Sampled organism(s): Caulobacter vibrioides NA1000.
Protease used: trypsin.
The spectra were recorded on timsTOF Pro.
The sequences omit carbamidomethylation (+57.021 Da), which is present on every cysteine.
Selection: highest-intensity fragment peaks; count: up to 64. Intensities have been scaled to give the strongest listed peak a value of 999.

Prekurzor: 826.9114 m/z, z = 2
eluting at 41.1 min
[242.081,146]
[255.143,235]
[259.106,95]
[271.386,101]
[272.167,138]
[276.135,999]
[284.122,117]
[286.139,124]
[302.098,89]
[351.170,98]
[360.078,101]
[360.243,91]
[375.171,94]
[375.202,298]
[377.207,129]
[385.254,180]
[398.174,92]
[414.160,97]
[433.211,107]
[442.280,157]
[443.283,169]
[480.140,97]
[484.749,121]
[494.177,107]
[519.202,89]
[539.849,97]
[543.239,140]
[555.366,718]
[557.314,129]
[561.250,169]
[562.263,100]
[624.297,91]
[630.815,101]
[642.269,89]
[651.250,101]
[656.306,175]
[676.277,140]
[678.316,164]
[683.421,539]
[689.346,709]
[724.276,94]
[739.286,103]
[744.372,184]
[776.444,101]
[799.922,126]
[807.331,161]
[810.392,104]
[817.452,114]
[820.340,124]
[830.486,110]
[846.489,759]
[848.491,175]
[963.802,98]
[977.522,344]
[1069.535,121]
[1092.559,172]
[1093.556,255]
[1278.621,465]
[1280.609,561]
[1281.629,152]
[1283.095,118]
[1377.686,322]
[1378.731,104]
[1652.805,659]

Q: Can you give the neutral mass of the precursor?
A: M = (m/z − 1.00728) × 2 = 1651.808 Da.

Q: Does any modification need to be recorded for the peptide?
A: No modification to report.

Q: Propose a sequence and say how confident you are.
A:
1. FQVGEDMYGALGIPR (99%)

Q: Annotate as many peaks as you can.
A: 255.14 = y2-NH3; 259.11 = b2-NH3; 272.17 = y2; 276.14 = b2; 286.14 = internal VGE; 302.10 = internal GED; 375.20 = b3; 385.25 = y3; 442.28 = y4; 555.37 = y5; 630.82 = y12-H2O++; 683.42 = y7; 689.35 = y13++; 744.37 = y14-H2O++; 807.33 = b7; 846.49 = y8; 977.52 = y9; 1092.56 = y10; 1278.62 = y12; 1377.69 = y13; 1652.81 = parent

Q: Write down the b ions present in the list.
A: b2, b3 and b7.